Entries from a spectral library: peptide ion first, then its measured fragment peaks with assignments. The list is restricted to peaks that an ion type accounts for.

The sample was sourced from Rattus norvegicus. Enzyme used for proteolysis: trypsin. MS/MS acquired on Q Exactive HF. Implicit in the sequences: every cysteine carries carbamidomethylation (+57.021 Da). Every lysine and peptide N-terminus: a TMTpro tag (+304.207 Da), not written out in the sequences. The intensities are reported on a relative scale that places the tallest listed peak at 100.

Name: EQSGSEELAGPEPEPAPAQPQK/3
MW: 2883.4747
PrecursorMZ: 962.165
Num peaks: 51
141.102 4 internal PA-CO
155.081 5 internal GP
169.097 7 internal PA
199.108 6 internal PE-CO
227.103 22 internal PE
284.124 7 internal GPE
297.156 18 internal PAQ
305.214 2 intact tag
324.156 5 internal PEP
337.187 3 internal PAPA
355.161 2 internal AGPE
395.193 10 internal PEPA
434.257 5 b1+
451.320 14 y1+
453.198 3 internal PEPE
465.246 6 internal PAPAQ
562.316 6 b2+
579.379 4 y2+
649.348 4 b3+
676.431 100 y3+
706.369 5 b4+
786.479 6 y4-H2O+
787.464 7 y4-NH3+
793.401 7 b5+
804.490 7 y4+
875.527 4 y5+
904.432 5 b6-H2O+
922.443 13 b6+
955.553 6 y6-NH3+
972.580 59 y6+
1023.491 4 a7+
1033.476 4 b7-H2O+
1043.617 6 y7+
1051.486 45 b7+
1136.574 5 a8+
1140.670 45 y8+
1146.557 3 b8-H2O+
1164.571 37 b8+
1207.615 3 a9+
1217.594 4 b9-H2O+
1235.608 46 b9+
1274.619 2 b10-H2O+
1292.629 27 b10+
1348.752 2 y10-H2O+
1366.766 29 y10+
1490.729 4 a12+
1500.716 3 b12-H2O+
1518.725 16 b12+
1592.859 5 y12+
1649.881 4 y13+
1744.824 3 b14+
Match confidence: very high

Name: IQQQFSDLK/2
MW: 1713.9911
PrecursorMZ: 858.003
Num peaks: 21
120.081 3 imm F
305.214 14 intact tag
390.303 9 a1+
418.298 18 b1+
451.320 19 y1+
546.357 10 b2+
564.404 14 y2+
674.416 9 b3+
679.431 6 y3+
766.463 10 y4+
802.474 12 b4+
913.531 10 y5+
949.543 8 b5+
1041.590 6 y6+
1134.581 3 b7-NH3+
1151.601 16 b7+
1169.649 5 y7+
1264.687 8 b8+
1280.682 4 y8-NH3+
1297.708 8 y8+
1715.008 100 p+
Match confidence: very high

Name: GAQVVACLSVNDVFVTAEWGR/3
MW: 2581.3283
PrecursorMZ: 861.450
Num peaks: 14
120.081 21 imm F
175.119 10 y1+
418.220 15 y3+
561.332 44 b3+
618.300 12 y5+
660.401 100 b4+
719.347 12 y6+
759.469 96 b5+
818.415 20 y7+
830.506 90 b6+
965.488 13 y8+
990.537 12 b7+
1103.622 13 b8+
1172.643 9 b9-H2O+
Match confidence: very high

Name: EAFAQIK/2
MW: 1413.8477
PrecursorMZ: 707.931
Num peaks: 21
120.081 5 imm F
305.215 14 intact tag
406.262 4 a1+
434.257 19 b1+
451.320 34 y1+
505.295 15 b2+
564.404 15 y2+
624.369 5 a3+
652.363 19 b3+
675.436 4 y3-NH3+
692.464 11 y3+
695.406 4 a4+
723.400 20 b4+
763.501 14 y4+
823.465 5 a5+
851.459 33 b5+
910.569 9 y5+
936.550 3 a6+
964.542 17 b6+
981.606 10 y6+
1414.855 100 p+
Match confidence: very high